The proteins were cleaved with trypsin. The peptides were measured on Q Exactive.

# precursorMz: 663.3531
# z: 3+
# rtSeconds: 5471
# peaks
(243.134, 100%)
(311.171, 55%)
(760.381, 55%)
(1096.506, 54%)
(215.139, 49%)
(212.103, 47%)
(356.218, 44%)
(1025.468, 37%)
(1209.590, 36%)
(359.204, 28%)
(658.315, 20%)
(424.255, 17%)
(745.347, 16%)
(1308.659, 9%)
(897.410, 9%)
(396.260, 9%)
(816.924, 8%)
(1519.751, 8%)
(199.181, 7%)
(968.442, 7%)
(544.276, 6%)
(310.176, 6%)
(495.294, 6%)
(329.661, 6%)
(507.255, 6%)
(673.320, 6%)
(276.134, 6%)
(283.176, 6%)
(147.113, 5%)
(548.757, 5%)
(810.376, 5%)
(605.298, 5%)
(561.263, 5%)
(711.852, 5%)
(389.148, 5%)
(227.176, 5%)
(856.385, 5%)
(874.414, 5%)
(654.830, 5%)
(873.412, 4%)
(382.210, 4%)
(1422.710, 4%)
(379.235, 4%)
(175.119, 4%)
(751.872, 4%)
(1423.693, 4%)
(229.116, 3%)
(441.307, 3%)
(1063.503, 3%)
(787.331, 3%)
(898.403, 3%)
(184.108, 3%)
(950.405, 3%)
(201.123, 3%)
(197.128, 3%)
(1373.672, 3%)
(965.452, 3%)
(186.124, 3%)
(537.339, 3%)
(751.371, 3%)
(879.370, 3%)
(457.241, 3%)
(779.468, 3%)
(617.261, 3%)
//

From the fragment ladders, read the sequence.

Precursor m/z 663.3531, charge 3+, neutral mass 1987.037 Da.

y ions read from the C-terminal end; the starting point is water plus a proton (19.018):
y1 147.113: +128.095 = K
y2 310.176: +163.063 = Y
y3 457.241: +147.065 = F
y4 544.276: +87.035 = S
y5 673.320: +129.044 = E
y6 810.376: +137.056 = H
y7 897.410: +87.034 = S
y8 968.442: +71.032 = A
y9 1025.468: +57.026 = G
y10 1096.506: +71.038 = A
y11 1209.590: +113.084 = L/I
y12 1308.659: +99.069 = V
y13 1422.710: +114.051 = N
y14 1519.751: +97.041 = P
Interval from the last y ion to the full peptide (MH+): 468.29 = a stretch of undetermined residues

b ions read from the N-terminal end; the starting point is a proton (1.007):
b2 243.134: +242.127 = possibly E + L/I, or K + N
b3 356.218: +113.084 = L/I
b ion 779.468: +423.250 = a stretch of undetermined residues

The complement of y 1519.751 lies 113.08 from b 356.218: L/I

Reading, N- to C-terminus: [242.127 Da]LLPNVLAGASHESFYK (unresolved stretches are given as masses). L stands for leucine or isoleucine, which have the same mass.

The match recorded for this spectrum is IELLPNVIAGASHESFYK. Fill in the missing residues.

Gap 242.127 -> IE (242.127)
Whole peptide: calculated 1987.041 Da, measured 1987.037.

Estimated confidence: confident, 99%
Peaks accounted for:
y1	147.113
internal-PN-CO	184.108
internal-LL-CO	199.181
internal-PN	212.103
a2	215.139
internal-LL	227.176
b2	243.134
y2	310.176
internal-PNV	311.171
b3	356.218
internal-LPNV	424.255
y3	457.241
internal-PNVIA	495.294
y4	544.276
y10²⁺	548.757
y11²⁺	605.298
y12²⁺	654.830
y5	673.320
y13²⁺	711.852
y14-H2O²⁺	751.371
y14-NH3²⁺	751.872
y14²⁺	760.381
b7	779.468
y6	810.376
y15²⁺	816.924
y7	897.410
y8	968.442
y9	1025.468
y10	1096.506
y11	1209.590
y12	1308.659
y13	1422.710
y14	1519.751